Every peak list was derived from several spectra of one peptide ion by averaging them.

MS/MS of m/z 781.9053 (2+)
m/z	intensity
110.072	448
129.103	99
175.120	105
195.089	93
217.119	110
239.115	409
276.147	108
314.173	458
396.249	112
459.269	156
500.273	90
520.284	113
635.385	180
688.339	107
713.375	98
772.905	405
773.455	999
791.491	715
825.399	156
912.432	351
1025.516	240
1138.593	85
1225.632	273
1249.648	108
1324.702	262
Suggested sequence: HTVSLLSHNDVNAR - 0.99
Mods: none
Chemical formula: C65H107N23O22
Calculated mass: 1561.7961 Da
Intensity explained: 51%
Cleavages seen: 10 of 13
Protein match: Aminodeoxychorismate synthase component 1 (pabB, P05041)
Position in protein: 150-163
Order not shown by the fragments: N9-D10, V11-A13
Ion assignments:
175.120  y1
459.269  y4
688.339  y6
825.399  y7
912.432  y8
1025.516  y9
1138.593  y10
1225.632  y11
1324.702  y12
713.375  y13^2+
239.115  b2
520.284  b5-H2O
772.905  precursor-H2O^2+
110.072  immonium H

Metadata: Species of origin: Escherichia coli. Ions fragmented via HCD.